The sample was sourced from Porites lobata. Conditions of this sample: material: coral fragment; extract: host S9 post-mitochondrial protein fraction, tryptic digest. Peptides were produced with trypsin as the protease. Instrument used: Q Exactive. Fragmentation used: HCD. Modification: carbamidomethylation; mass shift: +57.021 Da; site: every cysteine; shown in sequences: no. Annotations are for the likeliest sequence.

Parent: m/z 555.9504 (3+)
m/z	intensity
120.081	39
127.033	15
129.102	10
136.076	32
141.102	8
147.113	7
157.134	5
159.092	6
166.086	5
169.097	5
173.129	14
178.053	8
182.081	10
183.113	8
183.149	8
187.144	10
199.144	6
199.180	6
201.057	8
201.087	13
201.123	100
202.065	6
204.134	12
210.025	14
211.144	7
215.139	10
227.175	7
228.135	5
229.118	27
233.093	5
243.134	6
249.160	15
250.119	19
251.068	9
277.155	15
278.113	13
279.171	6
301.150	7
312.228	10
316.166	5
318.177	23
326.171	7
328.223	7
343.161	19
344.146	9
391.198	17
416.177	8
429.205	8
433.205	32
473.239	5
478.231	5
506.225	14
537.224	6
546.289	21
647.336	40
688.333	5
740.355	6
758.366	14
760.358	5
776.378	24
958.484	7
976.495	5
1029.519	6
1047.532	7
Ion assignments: 129.102 [y1-H2O]; 136.076 [imm Y]; 147.113 [y1]; 187.144 [internal TL-CO]; 201.123 [a2]; 204.134 [y2]; 215.139 [internal TL]; 228.135 [internal LN]; 229.118 [b2]; 243.134 [internal LE]; 249.160 [internal YL-CO]; 250.119 [internal NY-CO]; 277.155 [internal YL]; 278.113 [internal NY]; 301.150 [y3-NH3]; 318.177 [y3]; 343.161 [b3]; 391.198 [internal LNY]; 416.177 [y4-NH3]; 433.205 [y4]; 478.231 [a4]; 506.225 [b4]; 546.289 [y5]; 647.336 [y6]; 758.366 [y7-H2O]; 760.358 [b7-NH3]; 776.378 [y7]; 958.484 [y9-H2O]; 976.495 [y9]; 1029.519 [y10-H2O]; 1047.532 [y10]
Matches: {"DLNYLASLETLDNGK": 0.99}
Modified residues: none; Molecular formula: C72H116N18O27; Monoisotopic mass: 1664.8257 Da; Precursor error: +2.2 ppm; Intensity explained: 65%; From protein: Aldehyde dehydrogenase domain-containing protein (PLOB_00020019, A0ABN8RKQ5); Location: 92-106; Residues the ladder does not order: D1-L2, S7-L8